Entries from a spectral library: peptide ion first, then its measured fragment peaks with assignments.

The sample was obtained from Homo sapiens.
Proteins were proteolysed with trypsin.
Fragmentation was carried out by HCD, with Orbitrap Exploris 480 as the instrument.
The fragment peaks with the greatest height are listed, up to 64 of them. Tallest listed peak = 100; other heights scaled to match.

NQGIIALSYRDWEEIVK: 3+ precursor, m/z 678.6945
120.081 61.4; 129.102 56.4 (y1-H2O); 130.065 29.2; 130.086 38.5 (y1-NH3); 132.077 100.0
136.075 21.4 (imm. Y); 143.118 13.5 (int(GI-CO)); 147.113 68.6 (y1); 157.134 12.5 (int(IA-CO)); 159.092 12.5 (imm. W)
170.060 14.4; 171.113 10.7 (int(GI)); 175.119 20.9; 185.129 11.3 (int(IA)); 187.144 9.3
198.088 9.1; 199.181 9.8 (int(II-CO)); 201.124 9.4 (int(LS)); 209.056 21.1; 212.103 10.7
215.139 11.0; 224.067 8.8; 226.082 45.6 (b2-NH3); 227.176 8.6 (int(II)); 228.470 50.6
243.108 66.6 (b2); 246.181 49.3 (y2); 265.093 8.8; 266.077 12.8; 283.105 18.1 (b3-NH3)
284.198 13.9 (int(GII)); 300.129 33.7 (b3); 309.155 13.4; 315.130 10.0; 351.168 12.9
355.233 13.0 (int(GIIA)); 359.266 11.3 (y3); 414.269 16.3; 632.306 10.0; 662.834 14.1 (y10²⁺)
667.344 13.5; 719.375 22.7 (y11²⁺); 754.890 63.7 (y12²⁺); 811.433 74.6 (y13²⁺); 867.964 18.4 (y14²⁺)
887.461 29.9; 888.477 8.8; 892.396 9.0; 896.485 72.9 (y15²⁺); 965.516 18.6
966.376 15.5; 1079.486 23.9; 1150.514 28.9; 1151.538 9.5; 1263.594 41.0
1304.678 8.7; 1324.655 15.0 (y10); 1362.684 9.1; 1376.704 16.6; 1377.663 14.7
1433.702 41.6; 1475.759 8.6; 1508.761 9.6 (y12); 1546.786 15.8
Confidence in the match: almost certain

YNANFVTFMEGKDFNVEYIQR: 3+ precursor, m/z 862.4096
120.081 31.1 (imm. F); 129.103 24.5; 130.065 4.7; 136.076 100.0 (imm. Y); 147.113 5.1
159.092 8.5; 173.129 4.9 (int(VT-CO)); 175.119 17.4 (y1); 186.088 16.1 (int(NA)); 186.123 6.5 (int(GK))
201.123 5.3 (int(VT)); 221.129 6.3 (int(TF-CO)); 228.135 6.1; 228.477 11.6; 233.092 20.3
233.165 6.1; 234.124 4.4 (int(NF-CO)); 249.124 8.6 (int(TF)); 250.120 7.2 (a2); 261.089 15.0 (b2-NH3)
262.119 7.2 (int(NF)); 278.114 37.5 (b2); 303.178 7.7 (y2); 318.182 4.6; 330.182 4.9 (int(FVT-H2O))
332.123 4.3 (b3-NH3); 333.156 10.3 (int(ANF)); 348.193 5.3 (int(FVT)); 349.150 9.8 (b3); 380.161 4.1 (int(TFM))
401.146 5.6; 416.261 6.7 (y3); 446.162 5.7 (b4-NH3); 447.199 4.3 (int(NANF)); 548.214 5.5
565.233 5.3; 579.326 16.6 (y4); 593.244 4.7 (b5-NH3); 647.285 6.8; 684.851 10.9 (y11²⁺)
708.373 20.9 (y5); 740.366 4.5 (y12-H2O²⁺); 749.366 6.3 (y12²⁺); 807.440 10.9 (y6); 814.888 9.4 (y13²⁺)
840.428 4.2; 888.425 14.1 (y14²⁺); 921.479 16.5 (y7); 938.952 22.9 (y15²⁺); 988.494 16.0 (y16²⁺)
1062.024 9.2 (y17²⁺); 1062.507 8.6; 1068.549 22.1 (y8); 1119.036 4.9 (y18²⁺); 1154.558 7.9 (y19²⁺)
1183.577 35.9 (y9); 1287.664 4.2; 1292.595 4.8; 1311.668 6.6 (y10); 1368.690 29.0 (y11)
1497.735 20.4 (y12); 1628.781 15.7 (y13); 1775.819 7.3; 1876.894 10.9 (y15)
Confidence in the match: almost certain